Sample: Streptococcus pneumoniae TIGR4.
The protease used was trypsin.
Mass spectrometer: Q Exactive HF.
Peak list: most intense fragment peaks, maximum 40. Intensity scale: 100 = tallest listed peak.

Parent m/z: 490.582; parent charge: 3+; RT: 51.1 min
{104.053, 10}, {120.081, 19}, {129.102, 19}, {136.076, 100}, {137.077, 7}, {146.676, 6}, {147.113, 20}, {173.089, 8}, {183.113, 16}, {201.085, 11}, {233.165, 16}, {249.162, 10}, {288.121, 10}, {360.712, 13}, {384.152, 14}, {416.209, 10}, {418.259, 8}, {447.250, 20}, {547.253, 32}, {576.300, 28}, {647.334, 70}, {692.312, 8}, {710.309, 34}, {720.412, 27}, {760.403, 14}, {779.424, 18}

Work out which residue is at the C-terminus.
Lysine, written K.

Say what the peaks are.
y1 +K: 147.113
y4 +NSV: 447.250
y5 +E: 576.300
y6 +A: 647.334
y7 +L: 760.403
b3²⁺ +KSE: 173.089
b4 +A: 416.209
b5 +M: 547.253
b6 +Y: 710.309
y1-H2O: 129.102
b6-H2O: 692.312
internal EA: 201.085
M immonium: 104.053
Y immonium: 136.076
Y immonium 13C: 137.077

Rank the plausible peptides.
KSEAMYLAENSVK
Est. probability: 0.99

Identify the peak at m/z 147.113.
The m/z 147.113 peak is y1, meaning the last residue (K), charge 1+.

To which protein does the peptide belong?
Oligopeptide-binding protein AmiA (amiA, P18791), residues 132 to 144.

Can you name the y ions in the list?
y1, y4, y5, y6 and y7.